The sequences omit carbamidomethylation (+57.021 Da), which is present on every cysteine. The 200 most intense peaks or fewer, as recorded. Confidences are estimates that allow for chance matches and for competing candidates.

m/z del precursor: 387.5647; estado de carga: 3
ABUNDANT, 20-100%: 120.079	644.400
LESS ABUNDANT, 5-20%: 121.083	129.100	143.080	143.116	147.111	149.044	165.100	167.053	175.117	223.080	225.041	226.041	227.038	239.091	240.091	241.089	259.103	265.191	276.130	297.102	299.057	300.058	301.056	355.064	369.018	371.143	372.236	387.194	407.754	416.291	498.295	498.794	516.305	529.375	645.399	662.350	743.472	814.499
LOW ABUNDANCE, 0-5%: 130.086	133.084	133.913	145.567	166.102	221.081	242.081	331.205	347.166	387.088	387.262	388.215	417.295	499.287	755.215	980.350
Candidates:
1. FQAAVDILRK	very high
Modified residues: none | Precursor mass error: +0.8 ppm | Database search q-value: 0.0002 | Observed mass: 1159.672 Da
Interpreted peaks:
m/z 147.111: y1+ +K
m/z 416.291: y3+ +LR
m/z 529.375: y4+ +I
m/z 265.191: y4++
m/z 644.400: y5+ +D
m/z 743.472: y6+ +V
m/z 372.236: y6++
m/z 814.499: y7+ +A
m/z 407.754: y7++
m/z 276.130: b2+ +FQ
m/z 347.166: b3+ +A
m/z 129.100: y1-H2O+
m/z 130.086: y1-NH3+
m/z 498.295: y9-H2O++
m/z 259.103: b2-NH3+
m/z 143.080: int(AA)
m/z 120.079: imm(F)
m/z 121.083: imm(F) isotope
m/z 417.295: y3+ isotope
m/z 498.794: y9-H2O++ isotope
m/z 645.399: y5+ isotope

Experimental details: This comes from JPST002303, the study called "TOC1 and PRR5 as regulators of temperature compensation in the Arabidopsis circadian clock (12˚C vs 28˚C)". The sample comes from Arabidopsis thaliana. Proteins were subjected to digestion with trypsin. Setup: Orbitrap Exploris 480, HCD.